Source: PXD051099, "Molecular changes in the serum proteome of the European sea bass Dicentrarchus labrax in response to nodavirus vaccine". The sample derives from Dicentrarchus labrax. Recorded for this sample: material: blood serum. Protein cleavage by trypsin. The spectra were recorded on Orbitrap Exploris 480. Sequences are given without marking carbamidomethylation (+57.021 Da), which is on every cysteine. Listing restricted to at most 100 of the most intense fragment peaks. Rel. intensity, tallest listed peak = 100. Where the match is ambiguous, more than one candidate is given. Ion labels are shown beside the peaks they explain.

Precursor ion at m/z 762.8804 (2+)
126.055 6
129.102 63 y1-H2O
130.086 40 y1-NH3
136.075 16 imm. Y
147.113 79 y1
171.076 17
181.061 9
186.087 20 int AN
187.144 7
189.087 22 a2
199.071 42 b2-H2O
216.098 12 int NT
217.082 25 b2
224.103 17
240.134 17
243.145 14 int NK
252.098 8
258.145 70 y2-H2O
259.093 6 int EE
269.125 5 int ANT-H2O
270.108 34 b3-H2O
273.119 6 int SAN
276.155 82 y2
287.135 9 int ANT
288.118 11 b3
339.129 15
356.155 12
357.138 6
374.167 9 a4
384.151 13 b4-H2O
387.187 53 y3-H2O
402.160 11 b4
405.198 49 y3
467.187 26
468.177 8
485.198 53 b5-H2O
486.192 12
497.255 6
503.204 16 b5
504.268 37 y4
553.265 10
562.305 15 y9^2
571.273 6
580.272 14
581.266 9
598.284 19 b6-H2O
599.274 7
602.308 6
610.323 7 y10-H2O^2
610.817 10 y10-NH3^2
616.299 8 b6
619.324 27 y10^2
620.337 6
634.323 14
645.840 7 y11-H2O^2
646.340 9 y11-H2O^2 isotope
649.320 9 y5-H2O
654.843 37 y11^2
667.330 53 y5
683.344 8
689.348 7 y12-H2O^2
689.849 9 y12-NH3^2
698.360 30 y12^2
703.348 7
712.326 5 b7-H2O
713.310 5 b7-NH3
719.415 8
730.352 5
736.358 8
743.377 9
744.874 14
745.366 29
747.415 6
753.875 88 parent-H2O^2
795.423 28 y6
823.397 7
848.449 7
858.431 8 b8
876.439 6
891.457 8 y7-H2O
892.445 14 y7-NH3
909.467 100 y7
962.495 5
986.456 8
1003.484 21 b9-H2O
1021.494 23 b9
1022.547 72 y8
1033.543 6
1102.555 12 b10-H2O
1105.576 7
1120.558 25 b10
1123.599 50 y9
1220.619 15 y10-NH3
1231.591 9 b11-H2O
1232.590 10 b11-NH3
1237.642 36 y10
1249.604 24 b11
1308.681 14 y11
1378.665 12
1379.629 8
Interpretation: ESANTINKYVEEK [secure]
Modified residues: none; Elemental formula: C65H105N17O25; Error: -0.3 ppm; Intensity explained: 80%; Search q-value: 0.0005; Protein's organism: Dicentrarchus labrax; Observed mass: 1523.746 Da; Cleavage: one end was not made by the enzyme; Order not shown by the fragments: none